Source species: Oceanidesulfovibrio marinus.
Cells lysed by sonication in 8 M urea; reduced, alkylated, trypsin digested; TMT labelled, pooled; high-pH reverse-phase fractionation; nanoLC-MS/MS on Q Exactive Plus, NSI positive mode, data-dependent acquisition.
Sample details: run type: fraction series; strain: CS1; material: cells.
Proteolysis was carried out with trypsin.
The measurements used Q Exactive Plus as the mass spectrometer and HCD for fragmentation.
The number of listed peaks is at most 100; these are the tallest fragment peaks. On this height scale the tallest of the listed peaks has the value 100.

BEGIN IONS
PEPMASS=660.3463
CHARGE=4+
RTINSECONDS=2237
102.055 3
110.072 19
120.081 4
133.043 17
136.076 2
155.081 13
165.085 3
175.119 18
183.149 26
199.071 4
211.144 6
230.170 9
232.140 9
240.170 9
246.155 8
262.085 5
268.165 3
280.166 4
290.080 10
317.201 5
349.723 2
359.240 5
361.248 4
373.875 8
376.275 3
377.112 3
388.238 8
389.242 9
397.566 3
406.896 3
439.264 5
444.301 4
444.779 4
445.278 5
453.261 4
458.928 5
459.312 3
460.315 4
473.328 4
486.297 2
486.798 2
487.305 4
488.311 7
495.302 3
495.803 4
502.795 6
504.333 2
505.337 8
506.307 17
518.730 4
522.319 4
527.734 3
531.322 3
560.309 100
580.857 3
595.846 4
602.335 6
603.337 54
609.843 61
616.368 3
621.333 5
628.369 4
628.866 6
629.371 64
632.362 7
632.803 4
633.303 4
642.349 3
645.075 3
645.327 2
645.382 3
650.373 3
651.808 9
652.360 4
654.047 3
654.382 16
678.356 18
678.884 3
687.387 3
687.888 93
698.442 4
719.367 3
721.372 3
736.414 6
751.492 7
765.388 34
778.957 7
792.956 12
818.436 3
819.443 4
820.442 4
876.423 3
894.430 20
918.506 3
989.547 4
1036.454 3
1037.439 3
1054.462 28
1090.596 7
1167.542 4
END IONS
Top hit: [+229.1629]-GRPEHVVDVVGPIC[+57.0215]ESGDFLAR
Match confidence: near certain
Elemental formula: C112[13C]4H185N32[15N]O35S; Mass error: +0.9 ppm; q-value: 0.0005; Protein's organism: Oceanidesulfovibrio marinus; Observed mass: 2637.356 Da
Marked peaks:
175.119 y1
246.155 y2
359.240 y3
506.307 y4
621.333 y5
678.356 y6
765.388 y7
894.430 y8
1054.462 y9
527.734 y9++
1167.542 y10
632.803 y11++
453.261 b6++
502.795 b7++
560.309 b8++
373.875 b8+++
609.843 b9++
406.896 b9+++
687.888 b11++
458.928 b11+++
736.414 b12++
792.956 b13++
876.423 y8-H2O
1036.454 y9-H2O
1037.439 y9-NH3
518.730 y9-H2O++
652.360 b4-NH3
650.373 b10-H2O++
678.884 b11-H2O++
155.081 internal GP
183.149 internal PI-CO
211.144 internal PI
262.085 internal C[+57.0215]E-CO
268.165 internal GPI
290.080 internal C[+57.0215]E
377.112 internal C[+57.0215]ES
102.055 imm(E)
110.072 imm(H)
120.081 imm(F)
133.043 imm(C(cam))
230.170 tag ion
633.303 y11++ M+1